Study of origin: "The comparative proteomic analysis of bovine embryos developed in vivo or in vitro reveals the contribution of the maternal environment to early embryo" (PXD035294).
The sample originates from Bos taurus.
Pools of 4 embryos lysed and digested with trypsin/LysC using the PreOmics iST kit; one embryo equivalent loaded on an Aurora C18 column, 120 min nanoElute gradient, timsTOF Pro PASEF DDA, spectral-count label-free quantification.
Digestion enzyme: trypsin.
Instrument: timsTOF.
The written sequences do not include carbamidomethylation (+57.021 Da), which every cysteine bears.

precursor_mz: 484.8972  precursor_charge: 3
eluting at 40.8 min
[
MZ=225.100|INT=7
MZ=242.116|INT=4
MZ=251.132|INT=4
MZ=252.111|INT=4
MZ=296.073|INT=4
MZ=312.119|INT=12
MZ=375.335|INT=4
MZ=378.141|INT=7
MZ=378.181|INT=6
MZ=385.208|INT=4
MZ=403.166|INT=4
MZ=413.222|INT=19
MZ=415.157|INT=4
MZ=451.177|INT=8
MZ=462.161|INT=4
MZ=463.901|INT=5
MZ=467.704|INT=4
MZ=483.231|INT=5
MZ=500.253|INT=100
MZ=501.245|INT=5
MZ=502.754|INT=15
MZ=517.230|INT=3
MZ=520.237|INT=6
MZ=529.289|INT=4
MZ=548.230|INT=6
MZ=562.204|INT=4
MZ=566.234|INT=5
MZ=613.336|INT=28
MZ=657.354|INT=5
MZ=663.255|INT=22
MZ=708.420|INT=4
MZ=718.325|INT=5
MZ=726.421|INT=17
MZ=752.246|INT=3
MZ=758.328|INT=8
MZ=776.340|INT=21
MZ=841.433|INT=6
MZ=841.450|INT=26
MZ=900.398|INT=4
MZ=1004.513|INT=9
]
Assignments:
242.116,y4-17^2+
413.222,y3
451.177,internal-TAYD
483.231,y4-17
500.253,y4
502.754,y8^2+
548.230,b5-64
613.336,y5
663.255,b6-64
708.420,y6-18
726.421,y6
776.340,b7-64
841.450,y7
1004.513,y8
Peptide: M[Oxidation]ETAYDLISHTR
Est. probability: 0.99
Modifications: oxidation on M1 | Elemental formula: C61H97N17O22S | Precursor error: -1.2 ppm | Intensity explained: 69% | Cleavages seen: 6 of 11 | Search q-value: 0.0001 | Protein match: PIWIL3 (PIWIL3, E1B838) | Location: 302-313 | Organism: Bos taurus | Neutral mass: 1451.670 Da | Residues whose order the peaks leave open: M1-A4, H10-R12